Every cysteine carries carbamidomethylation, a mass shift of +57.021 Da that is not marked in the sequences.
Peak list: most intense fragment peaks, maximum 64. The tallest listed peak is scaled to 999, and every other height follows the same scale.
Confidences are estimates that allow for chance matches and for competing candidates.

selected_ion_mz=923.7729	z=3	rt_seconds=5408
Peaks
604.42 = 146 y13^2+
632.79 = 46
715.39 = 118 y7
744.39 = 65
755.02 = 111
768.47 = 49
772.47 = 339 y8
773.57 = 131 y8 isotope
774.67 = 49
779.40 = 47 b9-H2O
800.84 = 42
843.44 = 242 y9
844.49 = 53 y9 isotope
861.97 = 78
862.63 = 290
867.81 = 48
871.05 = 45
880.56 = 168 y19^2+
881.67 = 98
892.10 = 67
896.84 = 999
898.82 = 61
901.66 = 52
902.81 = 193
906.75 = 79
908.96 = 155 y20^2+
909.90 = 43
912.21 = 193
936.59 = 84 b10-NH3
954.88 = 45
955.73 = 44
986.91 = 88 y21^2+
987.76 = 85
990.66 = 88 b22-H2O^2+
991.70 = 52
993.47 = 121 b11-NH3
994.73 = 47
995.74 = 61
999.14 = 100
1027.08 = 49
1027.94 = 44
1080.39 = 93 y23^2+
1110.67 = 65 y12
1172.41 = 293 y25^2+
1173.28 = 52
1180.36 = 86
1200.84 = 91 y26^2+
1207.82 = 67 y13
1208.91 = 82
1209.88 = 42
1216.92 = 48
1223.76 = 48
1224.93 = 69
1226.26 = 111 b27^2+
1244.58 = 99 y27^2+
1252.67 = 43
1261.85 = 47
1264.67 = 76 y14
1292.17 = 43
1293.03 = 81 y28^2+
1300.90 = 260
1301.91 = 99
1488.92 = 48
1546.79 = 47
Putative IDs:
1) QGPSGPSGERGPP[+15.9949]GPMGPPGLAGPP[+15.9949]GESGR (toss-up)
2) QGPSGPSGERGPPGPM[+15.9949]GPPGLAGPP[+15.9949]GESGR (long shot)
3) QGPSGPSGERGPPGP[+15.9949]MGPPGLAGPP[+15.9949]GESGR (long shot)
Too few site-determining ions to place the modification firmly.
Observed mass: 2768.297 Da

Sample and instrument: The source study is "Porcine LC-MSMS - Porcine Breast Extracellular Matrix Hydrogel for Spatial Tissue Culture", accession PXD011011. Taxon: Sus scrofa domesticus. Breast fatty tissue homogenised, defatted, decellularised with Triton X-100 or CHAPSO plus lipase, lyophilised; ECM proteins extracted with NaCl and urea/thiourea gradient, pooled, dialysed; LC-MS/MS on LTQ Orbitrap Elite. Experimental condition: material: decellularized breast fatty tissue extracellular matrix. The protease used was trypsin. The data come from LTQ Orbitrap Elite. Fragment m/z values are accurate only to about 0.5.